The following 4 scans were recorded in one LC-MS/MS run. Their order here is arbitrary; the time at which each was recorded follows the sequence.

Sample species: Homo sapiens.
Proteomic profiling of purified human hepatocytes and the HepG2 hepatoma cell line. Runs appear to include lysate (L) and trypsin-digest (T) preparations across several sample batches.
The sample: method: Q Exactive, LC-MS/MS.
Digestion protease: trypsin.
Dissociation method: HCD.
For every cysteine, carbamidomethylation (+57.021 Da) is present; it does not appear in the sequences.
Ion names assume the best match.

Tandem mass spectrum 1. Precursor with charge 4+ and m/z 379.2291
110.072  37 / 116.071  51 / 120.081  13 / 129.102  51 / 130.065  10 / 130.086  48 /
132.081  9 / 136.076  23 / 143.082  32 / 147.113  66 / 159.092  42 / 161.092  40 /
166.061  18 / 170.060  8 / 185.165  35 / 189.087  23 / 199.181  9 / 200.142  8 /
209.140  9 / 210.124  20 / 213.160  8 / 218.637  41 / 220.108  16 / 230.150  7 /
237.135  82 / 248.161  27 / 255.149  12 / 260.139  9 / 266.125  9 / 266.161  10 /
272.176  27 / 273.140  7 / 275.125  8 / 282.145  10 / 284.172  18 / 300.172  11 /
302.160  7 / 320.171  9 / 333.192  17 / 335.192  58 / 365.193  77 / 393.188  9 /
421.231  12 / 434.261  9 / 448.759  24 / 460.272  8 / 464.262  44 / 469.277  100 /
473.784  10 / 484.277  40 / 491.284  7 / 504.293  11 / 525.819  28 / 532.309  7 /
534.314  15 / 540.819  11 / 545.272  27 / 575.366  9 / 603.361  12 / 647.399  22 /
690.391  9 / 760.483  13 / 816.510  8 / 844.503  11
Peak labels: y1 +K 147.113 | y2 +T 248.161 | y3 +S 335.192 | y4 +V 434.261 | y8++ 469.277 | y9++ +L 525.819 | b2 +VH 237.135 | b3 +Q 365.193 | b4 +V 464.262 | b7++ +LYR 448.759 | b8++ +A 484.277 | b9++ +L 540.819 | y1-H2O 129.102 | y1-NH3 130.086 | y2-H2O 230.150 | y2-NH3++ 116.071 | y8-H2O++ 460.272 | b9-NH3++ 532.309 | a2 209.140 | VL-CO internal 185.165 | VL internal 213.160 | HQ internal 266.125 | YR internal 320.171 | LYRA internal 504.293 | Imm-H 110.072 | Imm-Y 136.076
Ranking:
* VHQVLYRALVSTK (fairly confident, 90%)
Likely also present: STWLILHHK (3+, m/z 378.89): b2 189.087 | y2 284.172 | y3 421.231 | y4 534.314 | y5 647.399 | y6 760.483
RT (min): 81.7

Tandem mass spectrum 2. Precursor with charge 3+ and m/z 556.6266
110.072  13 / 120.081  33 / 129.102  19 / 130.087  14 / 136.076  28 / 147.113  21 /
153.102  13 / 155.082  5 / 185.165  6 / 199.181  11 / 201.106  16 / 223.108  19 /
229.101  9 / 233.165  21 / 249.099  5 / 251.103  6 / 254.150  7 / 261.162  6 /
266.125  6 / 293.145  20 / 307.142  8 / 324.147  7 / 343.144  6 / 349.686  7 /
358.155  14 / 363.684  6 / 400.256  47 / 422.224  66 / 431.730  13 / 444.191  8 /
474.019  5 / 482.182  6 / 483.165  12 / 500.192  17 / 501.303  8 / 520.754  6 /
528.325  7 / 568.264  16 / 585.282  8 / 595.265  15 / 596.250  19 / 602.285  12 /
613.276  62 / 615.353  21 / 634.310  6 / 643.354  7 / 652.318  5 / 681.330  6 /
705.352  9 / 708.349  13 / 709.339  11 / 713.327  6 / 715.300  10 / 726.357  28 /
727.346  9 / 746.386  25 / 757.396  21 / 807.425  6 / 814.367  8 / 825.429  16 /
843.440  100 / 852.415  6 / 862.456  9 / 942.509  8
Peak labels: y1 +K 147.113 | y4 +PGV 400.256 | y5 +T 501.303 | y6 +N 615.353 | y7 +M 746.386 | y8 +P 843.440 | y8++ 422.224 | y9 +V 942.509 | b2 +QH 266.125 | b4 +SM[Oxidation] 500.192 | b5 +I 613.276 | b5++ 307.142 | b6 +L 726.357 | b6++ 363.684 | b7 +V 825.429 | y1-H2O 129.102 | y1-NH3 130.087 | b2-NH3 249.099 | b4-H2O 482.182 | b4-NH3 483.165 | b5-H2O 595.265 | b5-NH3 596.250 | b6-H2O 708.349 | b6-NH3 709.339 | b7-H2O 807.425 | a5 585.282 | PG internal 155.082 | PM-CO internal 201.106 | PM internal 229.101 | PGV internal 254.150 | PMN internal 343.144 | PMNT internal 444.191 | Imm-H 110.072
Ranking:
* QHSM[Oxidation]ILVPMNTPGVK (confident, 99%)
RT (min): 101.7

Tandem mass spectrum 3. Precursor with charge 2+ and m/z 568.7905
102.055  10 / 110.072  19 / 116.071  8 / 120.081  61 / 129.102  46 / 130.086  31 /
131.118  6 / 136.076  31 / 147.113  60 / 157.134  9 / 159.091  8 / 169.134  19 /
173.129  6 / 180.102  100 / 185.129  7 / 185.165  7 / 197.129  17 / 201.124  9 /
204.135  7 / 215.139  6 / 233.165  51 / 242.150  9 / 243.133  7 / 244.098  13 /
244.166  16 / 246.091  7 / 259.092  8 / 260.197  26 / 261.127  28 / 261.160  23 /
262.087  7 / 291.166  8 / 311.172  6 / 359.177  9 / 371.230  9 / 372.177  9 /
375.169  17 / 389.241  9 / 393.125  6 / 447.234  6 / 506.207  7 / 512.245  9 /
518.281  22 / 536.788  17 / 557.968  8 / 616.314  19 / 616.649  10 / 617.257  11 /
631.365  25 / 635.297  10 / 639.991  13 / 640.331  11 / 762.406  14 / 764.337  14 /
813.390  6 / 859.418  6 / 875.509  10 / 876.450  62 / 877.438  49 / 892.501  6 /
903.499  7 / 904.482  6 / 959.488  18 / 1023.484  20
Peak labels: y1 +K 147.113 | y2 +I 260.197 | y3 +E 389.241 | y4 +E 518.281 | y5 +I 631.365 | y6 +M 762.406 | y7 +N 876.450 | y8 +M[Oxidation] 1023.484 | y8++ 512.245 | b2 +IM[Oxidation] 261.127 | b3 +N 375.169 | b4 +M 506.207 | y1-H2O 129.102 | y1-NH3 130.086 | y3-H2O 371.230 | y7-NH3 859.418 | y8-CH4SO 959.488 | b2-CH4SO 197.129 | b3-CH4SO 311.172 | precursor-CH4SO++ 536.788 | NMI internal 359.177 | IEE internal 372.177 | M[Oxidation]NM internal 393.125 | Imm-E 102.055
Ranking:
* IM[Oxidation]NMIEEIK (confident, 99%)
RT (min): 103.9

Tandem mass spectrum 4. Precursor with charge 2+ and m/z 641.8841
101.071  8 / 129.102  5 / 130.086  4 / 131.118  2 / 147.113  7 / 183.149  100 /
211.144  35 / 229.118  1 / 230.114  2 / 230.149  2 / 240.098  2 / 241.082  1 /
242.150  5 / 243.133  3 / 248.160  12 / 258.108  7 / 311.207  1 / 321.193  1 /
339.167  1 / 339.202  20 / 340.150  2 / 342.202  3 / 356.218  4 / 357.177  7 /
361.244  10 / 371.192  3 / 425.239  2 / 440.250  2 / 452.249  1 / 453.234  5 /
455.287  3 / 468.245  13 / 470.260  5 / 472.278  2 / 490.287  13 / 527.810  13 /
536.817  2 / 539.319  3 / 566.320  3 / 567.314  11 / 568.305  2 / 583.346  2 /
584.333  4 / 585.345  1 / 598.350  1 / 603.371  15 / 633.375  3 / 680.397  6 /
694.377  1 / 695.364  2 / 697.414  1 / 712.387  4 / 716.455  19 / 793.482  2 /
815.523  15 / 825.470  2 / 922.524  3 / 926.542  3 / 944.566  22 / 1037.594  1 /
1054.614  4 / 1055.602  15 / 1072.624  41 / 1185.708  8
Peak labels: y1 +K 147.113 | y2 +T 248.160 | y3 +L 361.244 | y4 +E 490.287 | y5 +I 603.371 | y6 +I 716.455 | y7 +V 815.523 | y8 +E 944.566 | y9 +Q 1072.624 | y9++ 536.817 | y10 +I 1185.708 | b2 +PI 211.144 | b3 +Q 339.202 | b4 +E 468.245 | b5 +V 567.314 | b6 +I 680.397 | b7 +I 793.482 | b8 +E 922.524 | y1-H2O 129.102 | y1-NH3 130.086 | y2-H2O 230.149 | y4-H2O 472.278 | y9-H2O 1054.614 | y9-NH3 1055.602 | y9-H2O++ 527.810 | b3-H2O 321.193 | a2 183.149 | a3 311.207 | a4 440.250 | a5 539.319 | precursor-NH3++ 633.375 | EV internal 229.118 | QE-CO internal 230.114 | QE-H2O internal 240.098 | IQ internal 242.150 | IE internal 243.133 | QE internal 258.108 | QEV-H2O internal 339.167 | EVI internal 342.202 | IIE internal 356.218 | QEV internal 357.177 | IQE internal 371.192 | EVII internal 455.287 | IQEV internal 470.260 | Imm-Q 101.071
Ranking:
* PIQEVIIELTK (confident, 99%)
RT (min): 181.2